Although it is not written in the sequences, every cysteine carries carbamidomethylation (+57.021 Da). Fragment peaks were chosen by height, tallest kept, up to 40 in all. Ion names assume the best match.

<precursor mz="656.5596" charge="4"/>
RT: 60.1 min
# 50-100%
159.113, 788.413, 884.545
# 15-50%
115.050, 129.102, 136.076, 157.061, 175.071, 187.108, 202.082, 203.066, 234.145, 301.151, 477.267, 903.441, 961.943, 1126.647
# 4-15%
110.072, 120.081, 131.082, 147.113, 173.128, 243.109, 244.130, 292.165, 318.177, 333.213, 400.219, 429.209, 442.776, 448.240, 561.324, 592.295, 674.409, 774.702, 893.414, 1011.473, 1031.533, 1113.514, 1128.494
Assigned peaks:
y1+	147.113
y2+	234.145
y3+	333.213
y5+	477.267
y6+	592.295
y8+	788.413
y9+	903.441
y10+	1031.533
y16++	893.414
y17++	961.943
y18++	1011.473
y21+++	774.702
b2+	203.066
y1-H2O+	129.102
a2+	175.071
internal VSNV	400.219
immonium H	110.072
immonium F	120.081
immonium Y	136.076
Interpretation: SDVSNVVHADEFEYKDPVDGSVSK [near certain, 99%]
Modifications: none; Mass error: +0.3 ppm; Explained intensity: 44%; Backbone bonds with an ion: 13 of 23; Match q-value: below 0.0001; Protein's organism: Solanum lycopersicum; Neutral mass: 2622.209 Da
Another precursor seems to contribute: SVGGQPIIIDSVK, charge 2, m/z 656.88; its peaks: b2+ 187.108, b3+ 244.130, b4+ 301.151, b5+ 429.209, y4+ 448.240, y5+ 561.324, y6+ 674.409, y8+ 884.545, y11+ 1126.647

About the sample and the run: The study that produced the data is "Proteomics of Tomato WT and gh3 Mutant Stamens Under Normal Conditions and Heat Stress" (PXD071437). Sample species: Solanum lycopersicum. Sample details: strain: Micro-Tom; material: stamens from 10 mm floral buds. The protease used was trypsin. Instrument for these spectra: Q Exactive.